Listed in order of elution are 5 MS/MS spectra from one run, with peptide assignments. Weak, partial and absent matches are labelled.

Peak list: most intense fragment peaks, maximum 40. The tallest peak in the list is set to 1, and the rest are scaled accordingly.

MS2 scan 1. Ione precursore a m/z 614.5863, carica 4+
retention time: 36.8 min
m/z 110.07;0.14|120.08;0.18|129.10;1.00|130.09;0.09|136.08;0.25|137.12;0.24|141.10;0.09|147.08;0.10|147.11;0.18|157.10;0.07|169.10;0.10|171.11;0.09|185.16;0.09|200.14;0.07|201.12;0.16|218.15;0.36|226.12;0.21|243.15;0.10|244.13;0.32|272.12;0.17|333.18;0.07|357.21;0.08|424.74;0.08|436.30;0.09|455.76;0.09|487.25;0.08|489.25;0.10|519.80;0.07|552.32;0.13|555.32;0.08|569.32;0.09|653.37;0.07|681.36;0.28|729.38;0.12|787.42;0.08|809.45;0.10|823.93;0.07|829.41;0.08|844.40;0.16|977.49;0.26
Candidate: ARGPGLEKTGVAVNKPAEFTVDAK - high, 90%
Molecular formula: C108H179N31O34; Precursor error: -2.8 ppm; Backbone bonds with an ion: 9 of 23; Observed mass: 2454.316 Da
Peak labels: 120.08 [immonium F]; 129.10 [y1-H2O]; 130.09 [y1-NH3]; 147.11 [y1]; 200.14 [y2-H2O]; 201.12 [y2-NH3]; 218.15 [y2]; 333.18 [y3]; 455.76 [b9^2+]; 489.25 [y9^2+]; 552.32 [b6]; 569.32 [b12^2+]; 653.37 [a7]; 681.36 [b7]; 809.45 [b8]; 823.93 [y16^2+]; 977.49 [y9]

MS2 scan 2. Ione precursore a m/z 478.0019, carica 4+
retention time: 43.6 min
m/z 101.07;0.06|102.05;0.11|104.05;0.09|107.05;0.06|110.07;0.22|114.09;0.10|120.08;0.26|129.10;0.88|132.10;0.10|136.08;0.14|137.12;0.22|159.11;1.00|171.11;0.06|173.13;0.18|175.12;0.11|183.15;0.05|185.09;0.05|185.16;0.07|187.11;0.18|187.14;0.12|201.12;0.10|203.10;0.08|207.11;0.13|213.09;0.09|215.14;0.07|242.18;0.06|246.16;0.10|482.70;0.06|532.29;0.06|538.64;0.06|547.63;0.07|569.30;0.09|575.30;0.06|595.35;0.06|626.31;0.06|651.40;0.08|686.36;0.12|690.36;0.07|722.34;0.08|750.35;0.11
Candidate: SVETLKEMIKSGM[+15.9949]NVAR - high, 85%; else something else - very low, 15%
Molecular formula: C79H141N23O27S2; Precursor error: -1.2 ppm; Backbone bonds with an ion: 6 of 16; Observed mass: 1907.978 Da
Peak labels: 102.05 [immonium E]; 104.05 [immonium M]; 159.11 [a2]; 175.12 [y1]; 187.11 [b2]; 246.16 [y2]; 626.31 [y11^2+]; 686.36 [y7-CH4SO]; 690.36 [y12^2+]; 750.35 [y7]

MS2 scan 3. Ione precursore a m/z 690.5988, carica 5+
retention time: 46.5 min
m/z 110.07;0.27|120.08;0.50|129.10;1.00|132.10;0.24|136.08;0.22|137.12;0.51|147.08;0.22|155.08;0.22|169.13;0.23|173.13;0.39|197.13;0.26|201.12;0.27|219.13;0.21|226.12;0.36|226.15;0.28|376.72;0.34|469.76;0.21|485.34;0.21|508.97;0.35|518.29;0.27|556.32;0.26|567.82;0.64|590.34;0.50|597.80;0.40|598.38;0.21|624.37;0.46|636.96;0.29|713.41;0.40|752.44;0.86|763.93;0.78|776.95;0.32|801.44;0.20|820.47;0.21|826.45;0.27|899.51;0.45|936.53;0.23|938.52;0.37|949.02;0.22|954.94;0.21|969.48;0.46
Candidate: KMKLPGRENKTAVVVGTITDDVRVQEVPKLK - high, 90%
Molecular formula: C151H266N44O45S; Precursor error: -0.7 ppm; Backbone bonds with an ion: 8 of 30; Observed mass: 3447.958 Da
Peak labels: 129.10 [y1-H2O]; 219.13 [b6^3+]; 485.34 [y4]; 518.29 [b14^3+]; 598.38 [b5]; 713.41 [y12^2+]; 763.93 [y13^2+]; 776.95 [b14^2+]; 820.47 [y14^2+]; 899.51 [y16^2+]; 949.02 [y17^2+]

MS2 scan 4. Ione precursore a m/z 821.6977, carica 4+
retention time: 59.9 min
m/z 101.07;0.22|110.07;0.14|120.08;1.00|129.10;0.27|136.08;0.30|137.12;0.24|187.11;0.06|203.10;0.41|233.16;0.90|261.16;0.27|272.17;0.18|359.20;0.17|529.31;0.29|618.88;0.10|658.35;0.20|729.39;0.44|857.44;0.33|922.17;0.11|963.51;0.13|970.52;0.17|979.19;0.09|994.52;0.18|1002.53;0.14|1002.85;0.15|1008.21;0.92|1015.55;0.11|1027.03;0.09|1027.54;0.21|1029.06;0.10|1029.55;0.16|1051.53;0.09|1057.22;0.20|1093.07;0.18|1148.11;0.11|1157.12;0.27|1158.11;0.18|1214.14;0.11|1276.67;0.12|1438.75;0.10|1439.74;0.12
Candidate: LFSGDVVLTARDVTRGQAAVQQLQAEGLSPR at M+1 - high, 90%
Molecular formula: C141H236N44O46; Backbone bonds with an ion: 12 of 30; Observed mass: 3282.762 Da (M+1 peak)
Peak labels: 101.07 [immonium Q]; 120.08 [immonium F]; 233.16 [a2]; 261.16 [b2]; 272.17 [y2]; 359.20 [y3]; 529.31 [y5]; 658.35 [y6]; 729.39 [y7]; 857.44 [y8]; 970.52 [y9]; 979.19 [y28^3+]; 1008.21 [y29^3+]; 1029.06 [b20^2+]; 1057.22 [y30^3+]; 1093.07 [b21^2+]; 1148.11 [b22-H2O^2+]; 1157.12 [b22^2+]

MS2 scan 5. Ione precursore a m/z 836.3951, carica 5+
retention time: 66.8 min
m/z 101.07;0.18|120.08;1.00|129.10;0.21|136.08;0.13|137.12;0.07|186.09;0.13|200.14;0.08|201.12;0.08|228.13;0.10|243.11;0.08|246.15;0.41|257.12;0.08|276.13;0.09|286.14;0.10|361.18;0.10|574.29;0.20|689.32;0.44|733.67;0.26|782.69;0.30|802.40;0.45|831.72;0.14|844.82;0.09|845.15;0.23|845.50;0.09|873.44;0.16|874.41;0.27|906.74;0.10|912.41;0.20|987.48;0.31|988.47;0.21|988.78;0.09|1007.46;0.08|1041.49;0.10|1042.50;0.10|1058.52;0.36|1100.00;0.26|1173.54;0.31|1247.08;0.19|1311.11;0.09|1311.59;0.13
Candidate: VTSHQNRVGPDTERIYDDDFFQNLDGVANALDNVDAR at M+1 - moderate, 75%; else VTSHQNRVGPDTERIYDDDFFQ[+0.9840]NLDGVANALDNVDAR - very low, 10%; else VTSHQNRVGPDTERIYDDDFFQN[+0.9840]LDGVANALDNVDAR - very low, 5%
Observed mass: 4176.939 Da (M+1 peak)
Peak labels for the first candidate: 101.07 [immonium Q]; 120.08 [immonium F]; 136.08 [immonium Y]; 186.09 [int AN]; 200.14 [int NL-CO]; 201.12 [b2]; 228.13 [int NL]; 243.11 [int QN]; 246.15 [y2]; 257.12 [int ANA]; 276.13 [int FQ]; 286.14 [int LDG]; 361.18 [y3]; 574.29 [y5]; 689.32 [y6]; 733.67 [b19^3+]; 782.69 [b20^3+]; 802.40 [y7]; 831.72 [b21^3+]; 873.44 [y8]; 874.41 [b22^3+]; 912.41 [b23^3+]; 987.48 [y9]; 1007.46 [b26^3+]; 1041.49 [y10-NH3]; 1042.50 [b18^2+]; 1058.52 [y10]; 1100.00 [b19^2+]; 1173.54 [b20^2+]; 1247.08 [b21^2+]; 1311.11 [b22^2+]

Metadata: Material from Homo sapiens was analysed. Peptides were generated by digestion with trypsin. Fragmentation | HCD.